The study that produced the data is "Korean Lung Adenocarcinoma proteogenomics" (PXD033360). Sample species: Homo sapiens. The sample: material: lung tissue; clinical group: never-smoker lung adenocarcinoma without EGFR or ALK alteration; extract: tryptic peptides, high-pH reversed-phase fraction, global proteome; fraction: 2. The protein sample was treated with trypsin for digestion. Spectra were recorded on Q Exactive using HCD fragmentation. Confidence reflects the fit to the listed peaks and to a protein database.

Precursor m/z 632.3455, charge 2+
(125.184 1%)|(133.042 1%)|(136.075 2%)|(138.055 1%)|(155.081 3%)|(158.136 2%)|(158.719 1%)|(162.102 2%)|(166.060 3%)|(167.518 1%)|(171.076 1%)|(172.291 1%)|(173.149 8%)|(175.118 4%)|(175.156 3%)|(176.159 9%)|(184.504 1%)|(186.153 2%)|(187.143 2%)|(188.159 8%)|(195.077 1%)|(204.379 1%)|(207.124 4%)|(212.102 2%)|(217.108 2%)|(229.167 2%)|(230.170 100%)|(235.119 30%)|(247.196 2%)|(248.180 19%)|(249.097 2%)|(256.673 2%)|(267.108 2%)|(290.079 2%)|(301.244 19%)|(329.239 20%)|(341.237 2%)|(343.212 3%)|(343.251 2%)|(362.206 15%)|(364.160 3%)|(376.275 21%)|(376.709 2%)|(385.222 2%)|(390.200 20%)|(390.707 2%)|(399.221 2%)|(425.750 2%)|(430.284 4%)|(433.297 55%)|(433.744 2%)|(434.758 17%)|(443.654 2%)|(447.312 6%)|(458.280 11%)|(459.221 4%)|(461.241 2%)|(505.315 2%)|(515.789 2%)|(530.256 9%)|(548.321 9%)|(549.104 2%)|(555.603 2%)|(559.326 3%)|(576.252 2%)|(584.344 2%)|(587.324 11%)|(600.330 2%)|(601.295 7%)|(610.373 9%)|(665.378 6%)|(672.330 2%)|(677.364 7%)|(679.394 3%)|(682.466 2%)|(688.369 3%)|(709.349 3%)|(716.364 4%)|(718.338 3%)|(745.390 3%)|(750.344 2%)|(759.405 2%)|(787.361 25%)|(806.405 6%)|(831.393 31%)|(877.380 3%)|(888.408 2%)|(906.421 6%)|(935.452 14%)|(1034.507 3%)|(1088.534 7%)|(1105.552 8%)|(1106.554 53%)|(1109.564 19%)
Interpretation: [TMT6plex]-VEEEDGK[TMT6plex] (99%)
Modifications: a TMT 6/10/11-plex tag on the N-terminus and a TMT 6/10/11-plex tag on K7
Calculated mass: 1262.6760 Da
Mass error: +0.4 ppm
Explained intensity: 45%
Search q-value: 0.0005
Taxon: Homo sapiens
Neutral mass: 1262.676 Da
Peak annotations: tag ion 230.170, a1 301.244, b1 329.239, y1 376.275, a2 430.284, y2 433.297, b2 458.280, y6-18(2+) 459.221, y3 548.321, a3 559.326, b3 587.324, y4 677.364, a4 688.369, b4 716.364, y5 806.405, b5 831.393, b6 888.408, y6 935.452